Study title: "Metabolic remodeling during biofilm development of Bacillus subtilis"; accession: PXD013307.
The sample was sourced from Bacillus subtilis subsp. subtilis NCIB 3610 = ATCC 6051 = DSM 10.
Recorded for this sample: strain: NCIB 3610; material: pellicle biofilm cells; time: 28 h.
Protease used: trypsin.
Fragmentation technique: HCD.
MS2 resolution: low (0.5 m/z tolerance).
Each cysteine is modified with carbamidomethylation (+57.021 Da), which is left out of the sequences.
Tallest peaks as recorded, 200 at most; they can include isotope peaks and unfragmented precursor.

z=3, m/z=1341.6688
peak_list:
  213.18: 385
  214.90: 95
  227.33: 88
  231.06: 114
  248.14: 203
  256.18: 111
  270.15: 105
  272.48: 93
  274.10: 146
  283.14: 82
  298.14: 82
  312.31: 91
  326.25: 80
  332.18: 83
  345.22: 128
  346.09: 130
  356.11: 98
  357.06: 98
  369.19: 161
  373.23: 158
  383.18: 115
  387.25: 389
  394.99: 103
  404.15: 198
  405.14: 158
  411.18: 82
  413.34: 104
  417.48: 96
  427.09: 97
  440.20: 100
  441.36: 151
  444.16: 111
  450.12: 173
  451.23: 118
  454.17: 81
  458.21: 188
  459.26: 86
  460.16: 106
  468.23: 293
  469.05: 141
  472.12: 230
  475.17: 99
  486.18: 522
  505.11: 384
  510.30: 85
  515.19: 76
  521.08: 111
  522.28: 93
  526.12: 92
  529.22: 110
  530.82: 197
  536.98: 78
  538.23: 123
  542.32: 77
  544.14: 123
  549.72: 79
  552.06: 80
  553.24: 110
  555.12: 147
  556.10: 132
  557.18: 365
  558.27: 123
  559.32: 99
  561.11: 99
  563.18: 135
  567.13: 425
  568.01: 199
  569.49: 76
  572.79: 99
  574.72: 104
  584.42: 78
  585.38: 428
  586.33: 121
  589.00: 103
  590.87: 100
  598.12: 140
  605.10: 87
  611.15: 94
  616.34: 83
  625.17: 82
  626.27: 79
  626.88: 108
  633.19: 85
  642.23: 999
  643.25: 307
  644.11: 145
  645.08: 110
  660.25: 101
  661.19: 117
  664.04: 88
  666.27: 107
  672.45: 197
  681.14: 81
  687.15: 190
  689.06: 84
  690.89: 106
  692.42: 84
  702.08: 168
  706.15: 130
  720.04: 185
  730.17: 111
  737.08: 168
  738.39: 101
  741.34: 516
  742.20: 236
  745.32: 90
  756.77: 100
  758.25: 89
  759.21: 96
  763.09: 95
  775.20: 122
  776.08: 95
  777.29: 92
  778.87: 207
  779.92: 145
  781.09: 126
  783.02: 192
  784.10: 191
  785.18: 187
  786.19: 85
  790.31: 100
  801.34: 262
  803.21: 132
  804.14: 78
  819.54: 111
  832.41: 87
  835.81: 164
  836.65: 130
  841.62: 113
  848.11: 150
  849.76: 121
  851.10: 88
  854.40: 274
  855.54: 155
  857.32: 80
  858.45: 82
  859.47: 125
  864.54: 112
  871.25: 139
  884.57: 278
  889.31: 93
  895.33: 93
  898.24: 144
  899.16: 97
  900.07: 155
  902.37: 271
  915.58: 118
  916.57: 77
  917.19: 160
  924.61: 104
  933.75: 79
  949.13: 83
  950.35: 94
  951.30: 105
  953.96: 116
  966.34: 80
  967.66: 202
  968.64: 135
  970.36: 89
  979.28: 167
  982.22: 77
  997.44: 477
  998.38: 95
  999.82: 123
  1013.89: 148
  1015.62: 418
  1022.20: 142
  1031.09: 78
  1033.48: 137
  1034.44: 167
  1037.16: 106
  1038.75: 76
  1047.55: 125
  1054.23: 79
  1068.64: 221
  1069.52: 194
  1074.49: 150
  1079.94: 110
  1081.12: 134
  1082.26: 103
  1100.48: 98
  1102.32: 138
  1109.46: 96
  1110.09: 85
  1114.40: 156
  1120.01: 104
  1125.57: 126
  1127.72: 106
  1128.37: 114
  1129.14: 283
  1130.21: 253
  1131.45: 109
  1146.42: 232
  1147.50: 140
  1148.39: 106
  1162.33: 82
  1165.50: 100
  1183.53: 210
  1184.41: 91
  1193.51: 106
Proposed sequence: VLGTDVSETLMVGDNYATDIMAGINAGMDTLLVHTGVTK (secure)
Elemental formula: C172H284N44O60S3
Precursor error: +4.0 ppm
Share of listed intensity explained: 26%
Bonds covered: 17 of 38
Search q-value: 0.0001
From protein: 5'-nucleotidase YutF (yutF, O32125)
Residues: 193-231
Fragment matches: [(642.23, "y6+"), (486.18, "b5+"), (741.34, "y7+"), (997.44, "b10-H2O+"), (585.38, "b6+"), (1015.62, "b10+"), (213.18, "b2+"), (505.11, "y5+"), (643.25, "y6+ isotope"), (854.40, "y8+"), (902.37, "b9+"), (801.34, "b8+"), (742.20, "y7+ isotope"), (1146.42, "b11+"), (1068.64, "y10+"), (1183.53, "y11+"), (248.14, "y2+"), (967.66, "y9+"), (404.15, "y4+"), (855.54, "y8+ isotope"), (1147.50, "b11+ isotope"), (968.64, "y9+ isotope"), (586.33, "b6+ isotope"), (270.15, "b3+"), (998.38, "b10-H2O+ isotope"), (1184.41, "y11+ isotope")]